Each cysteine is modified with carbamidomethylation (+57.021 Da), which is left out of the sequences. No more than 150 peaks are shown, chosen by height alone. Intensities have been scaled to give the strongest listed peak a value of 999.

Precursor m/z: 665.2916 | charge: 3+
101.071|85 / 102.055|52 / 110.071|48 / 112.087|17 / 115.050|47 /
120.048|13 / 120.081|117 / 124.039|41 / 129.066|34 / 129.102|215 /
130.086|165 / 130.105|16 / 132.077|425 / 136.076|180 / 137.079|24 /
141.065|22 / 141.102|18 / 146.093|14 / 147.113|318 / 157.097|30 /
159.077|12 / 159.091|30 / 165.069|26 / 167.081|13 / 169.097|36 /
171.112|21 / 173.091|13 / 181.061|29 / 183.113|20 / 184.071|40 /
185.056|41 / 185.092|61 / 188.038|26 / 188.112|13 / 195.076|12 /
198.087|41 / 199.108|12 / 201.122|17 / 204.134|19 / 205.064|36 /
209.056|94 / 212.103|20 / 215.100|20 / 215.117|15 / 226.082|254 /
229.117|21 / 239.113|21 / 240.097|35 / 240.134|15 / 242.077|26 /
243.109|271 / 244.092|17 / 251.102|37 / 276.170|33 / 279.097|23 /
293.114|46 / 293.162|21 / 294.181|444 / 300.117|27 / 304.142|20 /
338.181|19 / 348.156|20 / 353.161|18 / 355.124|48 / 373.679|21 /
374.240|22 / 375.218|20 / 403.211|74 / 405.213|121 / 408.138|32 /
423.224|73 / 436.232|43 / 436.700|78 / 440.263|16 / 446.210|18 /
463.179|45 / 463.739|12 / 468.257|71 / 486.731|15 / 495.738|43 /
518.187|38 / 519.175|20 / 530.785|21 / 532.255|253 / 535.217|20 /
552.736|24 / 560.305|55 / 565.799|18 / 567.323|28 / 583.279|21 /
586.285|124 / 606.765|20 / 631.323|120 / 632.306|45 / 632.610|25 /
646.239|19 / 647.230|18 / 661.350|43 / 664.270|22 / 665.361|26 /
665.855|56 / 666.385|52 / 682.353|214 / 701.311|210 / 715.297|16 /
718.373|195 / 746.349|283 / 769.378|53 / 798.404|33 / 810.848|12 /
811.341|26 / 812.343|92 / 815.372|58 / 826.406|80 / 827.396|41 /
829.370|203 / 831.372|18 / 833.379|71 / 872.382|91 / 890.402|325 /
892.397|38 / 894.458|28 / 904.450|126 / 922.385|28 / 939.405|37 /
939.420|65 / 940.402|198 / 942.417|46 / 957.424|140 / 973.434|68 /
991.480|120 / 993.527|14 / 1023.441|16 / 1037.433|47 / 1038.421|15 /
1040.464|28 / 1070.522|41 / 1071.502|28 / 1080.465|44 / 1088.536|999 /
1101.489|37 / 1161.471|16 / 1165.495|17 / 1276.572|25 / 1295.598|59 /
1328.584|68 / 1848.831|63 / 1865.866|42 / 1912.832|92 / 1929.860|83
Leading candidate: RM[+15.9949]VEVDSGM[+15.9949]QQDYEFK (prob. 99%)
Modifications: oxidation on M2 and oxidation on M9; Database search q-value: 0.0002; Protein match: Lamin-B2 (lmnb2, B3DFN3); Species: Danio rerio; Stretches of unproven order: R1-M2
Ion assignments:
| m/z | ion |
|---|---|
| 147.11 | y1 +K |
| 294.18 | y2 +F |
| 423.22 | y3 +E |
| 586.29 | y4 +Y |
| 701.31 | y5 +D |
| 829.37 | y6 +Q |
| 957.42 | y7 +Q |
| 552.74 | y8²⁺ +M[+15.9949] |
| 1161.47 | y9 +G |
| 304.14 | b2 +RM[+15.9949] |
| 403.21 | b3 +V |
| 532.26 | b4 +E |
| 631.32 | b5 +V |
| 746.35 | b6 +D |
| 373.68 | b6²⁺ |
| 833.38 | b7 +S |
| 890.40 | b8 +G |
| 1037.43 | b9 +M[+15.9949] |
| 1165.50 | b10 +Q |
| 129.10 | y1-H2O |
| 130.09 | y1-NH3 |
| 276.17 | y2-H2O |
| 405.21 | y3-H2O |
| 812.34 | y6-NH3 |
| 939.42 | y7-H2O |
| 940.40 | y7-NH3 |
| 1040.46 | y8-CH4SO |
| 468.26 | b4-CH4SO |
| 567.32 | b5-CH4SO |
| 682.35 | b6-CH4SO |
| 769.38 | b7-CH4SO |
| 815.37 | b7-H2O |
| 826.41 | b8-CH4SO |
| 872.38 | b8-H2O |
| 436.70 | b8-H2O²⁺ |
| 973.43 | b9-CH4SO |
| 375.22 | a3 |
| 201.12 | internal-VE-CO |
| 205.06 | internal-GM[+15.9949] |
| 215.10 | internal-VD |
| 229.12 | internal-VE |
| 244.09 | internal-QD |
| 251.10 | internal-DY-CO |
| 279.10 | internal-DY |
| 293.11 | internal-YE |
| 408.14 | internal-DYE |
| 535.22 | internal-QQDY |
| 101.07 | Q immonium |
| 102.06 | E immonium |
| 112.09 | R-NH3 immonium |
| 120.08 | F immonium |
| 136.08 | Y immonium |
| 130.11 | y1-H2O isotope |
| 137.08 | Y immonium isotope |

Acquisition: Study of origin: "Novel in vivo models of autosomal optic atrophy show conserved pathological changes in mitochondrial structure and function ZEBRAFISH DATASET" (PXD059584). The sample was taken from Danio rerio. Conditions of this sample: material: larval heads. Digestion protease: trypsin. Acquisition was done on Q Exactive. Peaks come from MaxQuant's processed lists, in which most multiply charged fragments are given as 1+.